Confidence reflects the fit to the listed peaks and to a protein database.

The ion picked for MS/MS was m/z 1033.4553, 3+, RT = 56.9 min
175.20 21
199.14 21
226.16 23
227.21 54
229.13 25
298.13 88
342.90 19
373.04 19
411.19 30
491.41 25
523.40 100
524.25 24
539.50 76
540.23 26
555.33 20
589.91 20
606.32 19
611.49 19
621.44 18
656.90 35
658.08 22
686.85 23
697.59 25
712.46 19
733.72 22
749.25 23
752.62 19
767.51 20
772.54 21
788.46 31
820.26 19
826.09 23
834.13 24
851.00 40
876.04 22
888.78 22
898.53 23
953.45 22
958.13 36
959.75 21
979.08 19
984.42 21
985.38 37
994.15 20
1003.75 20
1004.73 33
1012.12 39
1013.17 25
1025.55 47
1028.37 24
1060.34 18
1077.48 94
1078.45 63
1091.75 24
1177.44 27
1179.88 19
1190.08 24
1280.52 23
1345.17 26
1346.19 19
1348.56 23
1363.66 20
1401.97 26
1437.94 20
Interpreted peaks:
175.20 y1
199.14 a2
227.21 b2
298.13 b3
411.19 b4
523.40 y4
524.25 y4 13C
539.50 y10++
540.23 b5
589.91 y11++
733.72 y20+++
767.51 y21+++
876.04 y16++
958.13 y27+++
1077.48 y10
1078.45 y10 13C
1280.52 y24++
1348.56 b13
Peptide call: PEAIEGDSTFEGDVENETTPEGGVDPNHR
Conf.: 90%
Mods: none | Elemental formula: C128H192N36O54 | Share of listed intensity explained: 41% | Bonds covered: 11 of 28 | Protein match: Uncharacterized protein (BK022_08945, A0A1S1PAE2) | Neutral mass: 3097.344 Da

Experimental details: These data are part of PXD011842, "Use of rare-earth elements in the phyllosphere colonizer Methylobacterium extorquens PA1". In terms of species, the sample is from Methylorubrum extorquens PA1. The sample: strain: PA1; material: bacterial cells. The proteins underwent trypsin digestion. Data were collected with HCD fragmentation on Orbitrap Fusion. Fragments were measured at unit resolution, so match them within 0.5 m/z.